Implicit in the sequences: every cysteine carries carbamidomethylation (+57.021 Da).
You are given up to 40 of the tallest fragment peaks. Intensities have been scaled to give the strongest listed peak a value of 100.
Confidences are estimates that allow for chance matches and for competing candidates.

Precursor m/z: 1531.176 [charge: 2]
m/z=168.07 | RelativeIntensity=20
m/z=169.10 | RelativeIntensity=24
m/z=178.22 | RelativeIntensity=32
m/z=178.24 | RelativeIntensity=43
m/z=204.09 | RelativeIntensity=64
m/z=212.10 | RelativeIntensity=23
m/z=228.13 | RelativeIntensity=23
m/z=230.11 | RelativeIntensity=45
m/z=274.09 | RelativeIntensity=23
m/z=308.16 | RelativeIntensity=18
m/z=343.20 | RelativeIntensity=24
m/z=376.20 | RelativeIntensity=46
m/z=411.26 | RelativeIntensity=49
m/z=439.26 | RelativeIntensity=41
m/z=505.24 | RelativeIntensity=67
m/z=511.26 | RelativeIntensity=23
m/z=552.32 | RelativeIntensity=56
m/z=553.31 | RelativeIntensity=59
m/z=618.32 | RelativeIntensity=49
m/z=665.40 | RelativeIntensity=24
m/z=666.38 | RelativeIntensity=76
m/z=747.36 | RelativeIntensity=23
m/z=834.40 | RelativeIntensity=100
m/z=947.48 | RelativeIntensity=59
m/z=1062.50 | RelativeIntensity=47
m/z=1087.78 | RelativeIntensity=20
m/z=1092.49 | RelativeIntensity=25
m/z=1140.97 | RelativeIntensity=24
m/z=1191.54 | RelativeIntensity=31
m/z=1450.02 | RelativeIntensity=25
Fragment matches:
y3: 376.20
y4: 505.24
y5: 618.32
y6: 747.36
y7: 834.40
y8: 947.48
y9: 1062.50
y10: 1191.54
b2: 230.11
b3: 343.20
y20-H3PO4 2+: 1140.97
b2-H2O: 212.10
b4-NH3: 439.26
b5-H2O: 552.32
b5-NH3: 553.31
b6-H2O: 665.40
b6-NH3: 666.38
internal-PA: 169.10
internal-IN: 228.13
Interpretation: QTLINIPALNDS(ph)DS(ph)EVEDISEIESNR
Match confidence: 90%
Other contenders: none
Modifications: phosphorylation on S12 and phosphorylation on S14
Formula: C120H199N33O56P2
Monoisotopic mass: 3060.3214 Da
Organism: Mus musculus

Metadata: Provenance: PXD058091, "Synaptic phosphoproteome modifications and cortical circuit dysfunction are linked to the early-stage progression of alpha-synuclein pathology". Biological source: Mus musculus. The sample: strain: C57; material: sensorimotor cortex homogenate; treatment: monomeric alpha-synuclein (control); time: 3 months post-injection; extract: phosphopeptide enrichment (PolyMAC). Cleaved with trypsin. Instrument: Orbitrap Fusion Lumos, HCD.